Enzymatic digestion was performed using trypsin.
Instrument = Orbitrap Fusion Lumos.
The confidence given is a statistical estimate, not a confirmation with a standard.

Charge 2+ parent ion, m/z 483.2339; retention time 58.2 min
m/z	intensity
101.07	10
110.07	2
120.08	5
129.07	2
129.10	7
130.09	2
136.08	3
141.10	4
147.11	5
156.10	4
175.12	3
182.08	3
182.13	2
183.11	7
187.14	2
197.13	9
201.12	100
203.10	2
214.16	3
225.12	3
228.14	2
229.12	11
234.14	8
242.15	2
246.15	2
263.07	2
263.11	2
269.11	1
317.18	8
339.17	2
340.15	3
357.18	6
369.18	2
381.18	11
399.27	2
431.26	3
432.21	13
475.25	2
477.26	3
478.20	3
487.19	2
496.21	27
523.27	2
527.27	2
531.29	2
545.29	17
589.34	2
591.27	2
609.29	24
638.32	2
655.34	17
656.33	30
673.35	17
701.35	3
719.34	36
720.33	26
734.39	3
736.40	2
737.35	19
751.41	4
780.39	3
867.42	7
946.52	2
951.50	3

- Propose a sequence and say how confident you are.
  DIQIDM[+15.9949]SK (99%)

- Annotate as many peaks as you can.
  * 129.10 = y1-18
* 130.09 = y1-17
* 147.11 = y1
* 201.12 = a2
* 214.16 = internal-IQ-28
* 229.12 = b2
* 234.14 = y2
* 242.15 = internal-IQ
* 263.07 = internal-DM[+15.9949]
* 317.18 = y3-64
* 339.17 = b3-18
* 340.15 = b3-17
* 357.18 = b3
* 369.18 = y6(2+)
* 381.18 = y3
* 432.21 = y4-64
* 478.20 = y4-18
* 496.21 = y4
* 545.29 = y5-64
* 609.29 = y5
* 673.35 = y6-64
* 719.34 = y6-18
* 720.33 = y6-17
* 737.35 = y6

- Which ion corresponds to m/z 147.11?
  mz=147.11; ion=y1; description=the last residue (K), charge 1+

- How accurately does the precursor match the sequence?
  With a calculated m/z of 483.2341, the error comes to -0.3 ppm.

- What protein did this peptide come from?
  Glutamate dehydrogenase (g.30546, A0A1B6F7Z4, Cuerna arida), residues 467 to 474; it is shared, with other genes numbering 1.